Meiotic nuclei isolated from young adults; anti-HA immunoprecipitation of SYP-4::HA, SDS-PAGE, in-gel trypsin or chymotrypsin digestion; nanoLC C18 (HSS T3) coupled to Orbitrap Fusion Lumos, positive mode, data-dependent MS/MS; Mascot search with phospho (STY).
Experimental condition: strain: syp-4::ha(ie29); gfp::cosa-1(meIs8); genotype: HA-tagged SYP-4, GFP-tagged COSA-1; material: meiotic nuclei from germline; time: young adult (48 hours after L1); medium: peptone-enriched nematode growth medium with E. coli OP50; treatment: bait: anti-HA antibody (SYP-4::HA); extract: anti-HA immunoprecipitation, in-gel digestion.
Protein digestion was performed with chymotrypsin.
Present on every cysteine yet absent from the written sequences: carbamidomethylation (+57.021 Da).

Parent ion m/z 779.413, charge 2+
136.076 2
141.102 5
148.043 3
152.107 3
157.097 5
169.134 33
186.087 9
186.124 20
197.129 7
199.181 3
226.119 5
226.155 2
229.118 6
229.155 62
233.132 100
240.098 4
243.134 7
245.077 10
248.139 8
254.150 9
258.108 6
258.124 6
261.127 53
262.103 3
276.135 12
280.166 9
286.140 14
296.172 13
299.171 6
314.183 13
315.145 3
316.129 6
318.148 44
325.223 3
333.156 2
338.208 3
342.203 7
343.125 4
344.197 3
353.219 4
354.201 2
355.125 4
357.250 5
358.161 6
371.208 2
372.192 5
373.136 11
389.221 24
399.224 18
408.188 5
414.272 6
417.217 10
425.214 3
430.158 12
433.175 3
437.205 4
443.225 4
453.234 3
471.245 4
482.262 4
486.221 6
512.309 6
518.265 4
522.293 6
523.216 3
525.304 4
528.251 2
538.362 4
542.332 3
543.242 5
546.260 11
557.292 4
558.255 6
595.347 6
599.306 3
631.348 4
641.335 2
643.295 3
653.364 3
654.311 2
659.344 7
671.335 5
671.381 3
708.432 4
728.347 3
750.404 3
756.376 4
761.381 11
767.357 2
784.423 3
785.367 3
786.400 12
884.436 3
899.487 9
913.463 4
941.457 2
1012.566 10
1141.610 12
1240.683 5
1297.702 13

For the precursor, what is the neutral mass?
Take the m/z, subtract 1.00728, multiply what remains by 2, and you get 1556.811 Da.

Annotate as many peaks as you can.
y2 (229.16), y3 (357.25), y4 (414.27), y5 (542.33), y7 (786.40), y8 (899.49), y9 (1012.57), y10 (1141.61), y11 (1240.68), y12 (1297.70), b2 (261.13), b3 (318.15), b4 (417.22), b5 (546.26), b6 (659.34), y5-NH3 (525.30), y6-H2O (653.36), b2-CH4SO (197.13), b3-CH4SO (254.15), b4-CH4SO (353.22), b5-CH4SO (482.26), b5-H2O (528.25), b6-CH4SO (595.35), b6-H2O (641.34), b7-CH4SO (708.43), a2 (233.13), a4 (389.22), a5 (518.27), a6 (631.35), int GV (157.10), int QG (186.09), int GK (186.12), int KP (226.16), int VE (229.12), int EQ-H2O (240.10), int EL (243.13), int DE (245.08), int EQ (258.11), int GVE (286.14), int QGK (314.18), int VEL (342.20), int DEQ-H2O (355.13), int IDE (358.16), int DEQ (373.14), int IGVE (399.22), int DEQG (430.16), int EQGK (443.23), int ELID (471.25), int IDEQ (486.22)

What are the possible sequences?
M[Oxidation]IGVELIDEQGKPL [99%]

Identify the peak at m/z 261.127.
m/z 261.127 is due to b2, that is, the first 2 residues (MI), charge 1+.